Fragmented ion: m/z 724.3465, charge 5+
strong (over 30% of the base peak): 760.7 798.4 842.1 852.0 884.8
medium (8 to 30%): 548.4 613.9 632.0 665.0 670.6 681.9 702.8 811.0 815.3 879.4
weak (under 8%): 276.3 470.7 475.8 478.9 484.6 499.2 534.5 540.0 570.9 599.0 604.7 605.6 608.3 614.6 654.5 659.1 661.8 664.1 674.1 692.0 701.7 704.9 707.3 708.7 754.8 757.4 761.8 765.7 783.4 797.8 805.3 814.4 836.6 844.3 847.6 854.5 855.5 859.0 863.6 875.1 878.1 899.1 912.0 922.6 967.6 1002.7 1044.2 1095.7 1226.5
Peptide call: DVM[+15.9949]QNHLLQMLC[+71.0371]LVAMEKPASTNSDDVRDEK - 80% / other - 20%
Assigned peaks: {"y2": 276.3, "b9++": 548.4, "b10++": 613.9, "y17+++": 632.0, "y18+++": 665.0, "b11++": 670.6, "y19+++": 702.8, "y20+++": 760.7, "y21+++": 798.4, "y22+++": 842.1, "b7": 854.5, "b7 M+1": 855.5, "y23+++": 884.8, "b15++": 899.1, "b8": 967.6, "b9": 1095.7, "b10": 1226.5}

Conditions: Sample: Homo sapiens. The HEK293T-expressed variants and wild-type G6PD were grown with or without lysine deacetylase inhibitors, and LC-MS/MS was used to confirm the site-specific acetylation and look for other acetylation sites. Conditions of this sample: strain: HEK293T; material: Flag-immunopurified G6PD from cells; genotype: G6PD site-specific acetyl-lysine K95; extract: in-gel trypsin digest of G6PD band. Protein digestion was performed with trypsin. Precursors were fragmented using CID; instrument: LTQ Orbitrap. Low-resolution MS/MS; allow 0.5 m/z on fragment masses.